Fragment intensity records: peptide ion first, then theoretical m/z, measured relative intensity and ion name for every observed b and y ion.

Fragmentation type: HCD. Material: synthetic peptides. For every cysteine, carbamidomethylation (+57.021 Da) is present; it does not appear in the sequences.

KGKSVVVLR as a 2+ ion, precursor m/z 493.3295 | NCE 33
175.119[49%] "y1", 186.124[14%] "b2", 288.203[9%] "y2", 314.219[14%] "b3", 387.271[11%] "y3", 429.282[13%] "y8^2+", 486.340[15%] "y4", 585.408[18%] "y5",
672.440[70%] "y6", 800.535[15%] "y7", 811.540[8%] "b8", 857.557[100%] "y8"

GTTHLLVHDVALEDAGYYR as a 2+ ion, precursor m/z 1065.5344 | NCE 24
175.119[11%] "y1", 338.182[6%] "y2", 397.183[12%] "b4", 510.267[63%] "b5", 623.351[60%] "b6", 629.304[66%] "y5", 722.420[88%] "b7", 744.331[13%] "y6",
859.478[29%] "b8", 867.446[5%] "y15^2+", 873.374[9%] "y7", 935.976[22%] "y16^2+", 974.505[27%] "b9", 986.458[14%] "y8", 1073.574[19%] "b10", 1144.611[12%] "b11",
1156.563[29%] "y10", 1257.695[10%] "b12", 1271.590[39%] "y11", 1386.738[10%] "b13", 1408.649[100%] "y12", 1501.765[19%] "b14", 1507.718[46%] "y13", 1620.802[42%] "y14",
1733.886[13%] "y15", 1955.950[5%] "b18"

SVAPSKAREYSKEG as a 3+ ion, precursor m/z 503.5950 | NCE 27
187.108[39%] "b2", 205.082[1%] "y2", 258.145[10%] "b3", 442.230[10%] "b5", 534.278[2%] "y9^2+", 577.794[9%] "y10^2+", 588.804[7%] "b11^2+", 626.320[72%] "y11^2+",
652.852[6%] "b12^2+", 661.839[100%] "y12^2+", 939.453[2%] "y8"

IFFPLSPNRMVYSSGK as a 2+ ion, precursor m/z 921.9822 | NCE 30
147.113[3%] "y1", 204.134[11%] "y2", 261.160[43%] "b2", 291.166[7%] "y3", 378.198[11%] "y4", 408.228[4%] "b3", 505.281[2%] "b4", 541.262[12%] "y5",
613.303[3%] "y11^2+", 640.330[3%] "y6", 705.397[2%] "b6", 718.372[100%] "y13^2+", 791.906[59%] "y14^2+", 865.440[10%] "y15^2+", 1138.567[20%] "y10", 1225.599[8%] "y11",
1302.703[6%] "b11", 1338.683[4%] "y12", 1435.736[39%] "y13", 1465.766[8%] "b12", 1582.805[4%] "y14", 1639.830[3%] "b14"

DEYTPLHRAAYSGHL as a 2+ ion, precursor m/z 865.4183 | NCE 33
132.102[3%] "y1", 245.077[100%] "b2", 269.161[49%] "y2", 326.182[12%] "y3", 408.140[22%] "b3", 413.214[12%] "y4", 506.746[4%] "b8^2+", 509.188[8%] "b4",
562.802[4%] "y10^2+", 576.278[5%] "y5", 577.783[5%] "b10^2+", 611.328[18%] "y11^2+", 647.315[3%] "y6", 718.352[6%] "y7", 743.383[7%] "y13^2+", 874.453[10%] "y8"

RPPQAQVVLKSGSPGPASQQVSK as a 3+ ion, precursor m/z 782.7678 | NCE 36
147.113[12%] "y1", 234.145[37%] "y2", 240.140[2%] "b4^2+", 254.161[4%] "b2", 275.658[5%] "b5^2+", 333.213[14%] "y3", 339.688[24%] "b6^2+", 389.222[28%] "b7^2+",
422.730[9%] "y8^2+", 438.756[15%] "b8^2+", 461.272[11%] "y4", 479.272[5%] "b4", 495.298[3%] "b9^2+", 499.767[17%] "y10^2+", 550.310[7%] "b5", 589.330[8%] "y5",
602.862[17%] "b11^2+", 631.372[8%] "b12^2+", 674.888[7%] "b13^2+", 676.362[19%] "y6", 678.368[51%] "b6", 679.357[24%] "y14^2+", 723.415[3%] "b14^2+", 735.899[3%] "y15^2+",
747.400[8%] "y7", 751.926[16%] "b15^2+", 777.437[74%] "b7", 835.970[7%] "b17^2+", 844.452[29%] "y8", 876.505[91%] "b8", 879.487[6%] "b18^2+", 901.474[30%] "y9",
934.515[4%] "y19^2+", 943.516[7%] "b19^2+", 989.589[86%] "b9", 998.527[100%] "y10", 998.545[100%] "y20^2+", 1085.559[12%] "y11", 1117.684[14%] "b10", 1142.580[18%] "y12",
1229.612[36%] "y13", 1261.738[4%] "b12", 1348.770[10%] "b13", 1357.707[9%] "y14", 1470.791[5%] "y15"

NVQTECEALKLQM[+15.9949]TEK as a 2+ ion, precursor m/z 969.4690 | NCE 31
147.113[33%] "y1", 214.119[98%] "b2", 276.155[10%] "y2", 342.177[100%] "b3", 377.203[38%] "y3", 443.225[31%] "b4", 524.238[47%] "y4", 652.297[44%] "y5",
748.360[12%] "y12^2+", 765.381[80%] "y6", 798.884[55%] "y13^2+", 862.913[93%] "y14^2+", 893.476[96%] "y7", 932.378[13%] "b8", 1006.560[45%] "y8", 1077.597[55%] "y9",
1206.640[25%] "y10", 1286.641[23%] "b11", 1366.671[51%] "y11", 1495.713[16%] "y12", 1596.761[43%] "y13"

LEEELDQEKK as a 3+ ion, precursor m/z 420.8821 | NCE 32
138.108[2%] "y2^2+", 147.113[47%] "y1", 243.134[59%] "b2", 266.658[4%] "y4^2+", 275.208[65%] "y2", 324.172[10%] "y5^2+", 372.177[11%] "b3", 380.714[24%] "y6^2+",
404.250[23%] "y3", 445.235[10%] "y7^2+", 509.756[13%] "y8^2+", 532.309[42%] "y4", 574.278[12%] "y9^2+", 647.336[100%] "y5", 760.420[68%] "y6", 889.463[36%] "y7",
1018.505[4%] "y8"

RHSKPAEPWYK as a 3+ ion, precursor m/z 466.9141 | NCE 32
147.113[66%] "y1", 255.151[44%] "b4^2+", 294.167[37%] "b2", 297.158[14%] "y4^2+", 303.677[13%] "b5^2+", 310.176[42%] "y2", 339.196[21%] "b6^2+", 381.199[33%] "b3",
403.717[20%] "b7^2+", 445.724[78%] "y7^2+", 452.243[25%] "b8^2+", 496.255[14%] "y3", 509.294[100%] "b4", 545.283[29%] "b9^2+", 553.287[10%] "y9^2+", 593.308[91%] "y4",
626.815[8%] "b10^2+", 722.351[20%] "y5", 793.388[43%] "y6", 890.441[48%] "y7"

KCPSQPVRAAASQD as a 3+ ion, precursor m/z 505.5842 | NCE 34
134.045[98%] "y1", 237.112[2%] "b4^2+", 262.103[12%] "y2", 289.133[85%] "b2", 301.142[3%] "b5^2+", 349.135[4%] "y3", 386.186[4%] "b3", 473.218[8%] "b4",
477.253[5%] "b8^2+", 512.771[5%] "b9^2+", 548.290[48%] "b10^2+", 583.809[100%] "b11^2+", 601.276[15%] "b5", 627.325[77%] "b12^2+", 691.354[13%] "b13^2+", 718.348[3%] "y7",
914.469[11%] "y9", 1095.573[2%] "b10", 1253.642[2%] "b12"

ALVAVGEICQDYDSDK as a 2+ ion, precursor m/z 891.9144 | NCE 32
147.113[7%] "y1", 185.128[72%] "b2", 262.140[6%] "y2", 284.197[100%] "b3", 349.172[15%] "y3", 355.234[75%] "b4", 454.302[7%] "b5", 464.199[18%] "y4",
511.324[3%] "b6", 515.693[1%] "y8^2+", 572.235[2%] "y9^2+", 627.262[26%] "y5", 640.366[6%] "b7", 714.801[2%] "y12^2+", 742.289[21%] "y6", 750.320[1%] "y13^2+",
753.451[1%] "b8", 799.854[1%] "y14^2+", 870.348[11%] "y7", 1030.378[42%] "y8", 1143.462[23%] "y9", 1272.505[11%] "y10", 1329.526[74%] "y11", 1428.595[19%] "y12",
1499.632[14%] "y13", 1598.700[4%] "y14"

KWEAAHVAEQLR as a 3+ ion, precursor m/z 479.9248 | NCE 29
158.094[1%] "b2^2+", 175.119[7%] "y1", 288.203[2%] "y2", 315.182[2%] "b2", 358.208[3%] "y6^2+", 362.182[59%] "b6^2+", 411.716[13%] "b7^2+", 416.262[10%] "y3",
426.738[19%] "y7^2+", 444.224[1%] "b3", 447.235[6%] "b8^2+", 462.257[6%] "y8^2+", 497.775[18%] "y9^2+", 511.756[3%] "b9^2+", 515.261[1%] "b4", 545.304[24%] "y4",
562.296[39%] "y10^2+", 575.786[2%] "b10^2+", 586.298[23%] "b5", 616.341[100%] "y5", 632.328[1%] "b11^2+", 655.336[89%] "y11^2+", 715.410[45%] "y6", 723.357[23%] "b6",
852.469[9%] "y7", 923.506[3%] "y8", 994.543[5%] "y9", 1123.585[1%] "y10"